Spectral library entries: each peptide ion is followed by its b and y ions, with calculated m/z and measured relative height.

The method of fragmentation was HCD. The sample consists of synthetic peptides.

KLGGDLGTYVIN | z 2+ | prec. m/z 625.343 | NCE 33
	133.06 [38] [y1]
	242.19 [6] [b2]
	246.14 [22] [y2]
	345.21 [2] [y3]
	356.23 [1] [b4]
	371.71 [4] [b8^2]
	453.24 [7] [b9^2]
	471.26 [8] [b5]
	502.77 [3] [b10^2]
	559.32 [1] [b11^2]
	584.34 [9] [b6]
	641.36 [7] [b7]
	742.41 [43] [b8]
	905.47 [100] [b9]
	1004.54 [85] [b10]
	1117.63 [6] [b11]

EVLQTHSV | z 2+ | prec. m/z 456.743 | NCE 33
	118.09 [12] [y1]
	205.12 [19] [y2]
	229.12 [43] [b2]
	342.18 [88] [y3]
	342.69 [12] [y6^2]
	443.22 [93] [y4]
	571.28 [64] [y5]
	684.37 [100] [y6]
	783.44 [4] [y7]

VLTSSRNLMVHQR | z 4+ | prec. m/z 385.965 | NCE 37
	175.12 [100] [y1]
	213.16 [8] [b2]
	220.62 [33] [y3^2]
	303.18 [55] [y2]
	440.24 [84] [y3]
	539.30 [72] [y4]
	570.81 [24] [y9^2]
	614.32 [84] [y10^2]
	664.85 [50] [y11^2]
	670.35 [44] [y5]
	783.43 [15] [y6]
	897.47 [24] [y7]

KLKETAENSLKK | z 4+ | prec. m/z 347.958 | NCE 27
	147.11 [41] [y1]
	238.17 [18] [y4^2]
	242.19 [50] [b2]
	275.21 [59] [y2]
	295.19 [23] [y5^2]
	297.50 [9] [y8^3]
	336.21 [5] [b6^2]
	359.71 [32] [y6^2]
	370.28 [9] [b3]
	383.22 [23] [y10^3]
	388.29 [32] [y3]
	395.23 [100] [y7^2]
	400.73 [14] [b7^2]
	414.91 [41] [b11^3]
	420.91 [100] [y11^3]
	445.75 [41] [y8^2]
	457.75 [9] [b8^2]
	475.32 [55] [y4]
	501.27 [45] [b9^2]
	510.27 [36] [y9^2]
	557.81 [9] [b10^2]
	574.32 [36] [y10^2]
	589.37 [55] [y5]
	718.41 [45] [y6]
	789.45 [18] [y7]
	1001.53 [9] [b9]

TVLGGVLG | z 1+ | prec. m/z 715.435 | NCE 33
	189.12 [47] [y2]
	201.12 [100] [b2]
	288.19 [6] [y3]
	314.21 [32] [b3]
	371.23 [15] [b4]
	428.25 [70] [b5]
	515.32 [18] [y6]
	527.32 [59] [b6]
	640.40 [8] [b7]

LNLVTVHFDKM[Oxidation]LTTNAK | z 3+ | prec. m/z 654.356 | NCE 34
	147.11 [40] [y1]
	218.15 [9] [y2]
	228.13 [100] [b2]
	324.19 [4] [y6^2]
	332.19 [8] [y3]
	341.22 [22] [b3]
	433.24 [12] [y4]
	534.29 [14] [y5]
	647.37 [8] [y6]
	661.33 [37] [y11^2]
	710.87 [12] [y12^2]
	761.39 [41] [y13^2]
	794.41 [4] [y7]
	810.92 [28] [y14^2]
	815.44 [5] [b14^2]
	867.47 [22] [y15^2]
	922.50 [5] [y8]
	924.49 [17] [y16^2]
	1037.53 [15] [y9]
	1184.60 [12] [y10]
	1321.66 [7] [y11]

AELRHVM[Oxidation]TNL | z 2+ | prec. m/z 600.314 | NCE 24
	201.09 [4] [b2]
	246.14 [8] [y2]
	347.19 [15] [y3]
	353.70 [2] [b6^2]
	427.22 [20] [b7^2]
	470.27 [6] [b4]
	477.74 [20] [b8^2]
	494.23 [12] [y4]
	500.27 [18] [y8^2]
	534.77 [100] [b9^2]
	564.80 [2] [y9^2]
	593.30 [5] [y5]
	607.33 [9] [b5]
	706.40 [31] [b6]
	730.36 [8] [y6]
	853.43 [26] [b7]
	886.46 [5] [y7]
	954.48 [9] [b8]
	999.54 [5] [y8]

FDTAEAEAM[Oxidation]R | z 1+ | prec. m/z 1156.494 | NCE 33
	175.12 [100] [y1]
	263.10 [13] [b2]
	322.15 [3] [y2]
	364.15 [26] [b3]
	393.19 [13] [y3]
	435.19 [19] [b4]
	564.23 [35] [b5]
	593.27 [13] [y5]
	635.27 [29] [b6]
	764.31 [26] [b7]
	835.35 [19] [b8]
	894.40 [26] [y8]

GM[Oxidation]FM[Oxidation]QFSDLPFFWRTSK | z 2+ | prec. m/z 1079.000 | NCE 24
	352.13 [6] [b3]
	491.29 [17] [y4]
	499.17 [10] [b4]
	627.23 [10] [b5]
	677.37 [23] [y5]
	774.29 [25] [b6]
	824.44 [18] [y6]
	861.33 [5] [b7]
	903.44 [11] [y14^2]
	971.51 [9] [y7]
	976.35 [33] [b8]
	976.97 [39] [y15^2]
	1005.95 [8] [b16^2]
	1050.49 [8] [y16^2]
	1068.56 [100] [y8]
	1089.44 [30] [b9]
	1181.65 [77] [y9]
	1296.67 [12] [y10]
	1383.71 [28] [y11]
	1480.63 [7] [b12]
	1530.77 [17] [y12]
	1658.83 [7] [y13]

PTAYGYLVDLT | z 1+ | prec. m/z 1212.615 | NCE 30
	199.11 [26] [b2]
	270.14 [59] [b3]
	433.21 [39] [b4]
	490.23 [34] [b5]
	653.29 [100] [b6]
	766.38 [74] [b7]
	865.45 [31] [b8]
	980.47 [47] [b9]

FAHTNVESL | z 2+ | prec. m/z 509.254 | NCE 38
	110.07 [54] [immonium H]
	132.10 [100] [y1]
	219.11 [4] [b2]
	219.13 [100] [y2]
	229.11 [4] [b4^2]
	286.13 [4] [b5^2]
	356.17 [62] [b3]
	457.22 [27] [b4]
	571.26 [54] [b5]
	670.33 [37] [b6]
	799.37 [10] [b7]
	886.41 [2] [b8]

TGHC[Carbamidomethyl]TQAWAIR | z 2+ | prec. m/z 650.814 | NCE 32
	159.08 [2] [b2]
	175.12 [21] [y1]
	288.20 [5] [y2]
	296.14 [44] [b3]
	359.24 [11] [y3]
	456.17 [11] [b4]
	503.25 [2] [y8^2]
	545.32 [13] [y4]
	557.21 [3] [b5]
	571.78 [82] [y9^2]
	600.29 [14] [y10^2]
	616.36 [18] [y5]
	685.27 [4] [b6]
	744.42 [20] [y6]
	756.31 [8] [b7]
	845.46 [56] [y7]
	942.39 [3] [b8]
	1005.49 [100] [y8]
	1013.43 [6] [b9]
	1142.55 [3] [y9]

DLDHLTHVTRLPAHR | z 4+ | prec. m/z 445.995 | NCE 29
	175.12 [33] [y1]
	229.12 [19] [b2]
	240.64 [3] [y4^2]
	312.18 [3] [y2]
	317.19 [2] [y8^3]
	344.15 [2] [b3]
	348.17 [3] [b6^2]
	362.88 [23] [y9^3]
	375.23 [2] [y6^2]
	383.21 [2] [y3]
	396.56 [8] [y10^3]
	416.70 [9] [b7^2]
	425.75 [42] [y7^2]
	434.26 [9] [y11^3]
	475.29 [56] [y8^2]
	479.94 [55] [y12^3]
	481.20 [3] [b4]
	518.29 [100] [y13^3]
	543.82 [16] [y9^2]
	555.98 [5] [y14^3]
	593.35 [2] [y5]
	594.34 [28] [y10^2]
	650.88 [28] [y11^2]
	695.34 [3] [b6]
	735.40 [3] [b13^2]

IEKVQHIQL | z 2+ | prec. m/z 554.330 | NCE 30
	132.10 [15] [y1]
	243.13 [62] [b2]
	260.16 [45] [y2]
	368.21 [30] [b6^2]
	373.24 [12] [y3]
	424.75 [35] [b7^2]
	433.27 [24] [y7^2]
	488.78 [100] [b8^2]
	497.79 [43] [y8^2]
	510.30 [24] [y4]
	638.36 [16] [y5]
	735.41 [53] [b6]
	737.43 [7] [y6]
	848.50 [74] [b7]
	865.53 [15] [y7]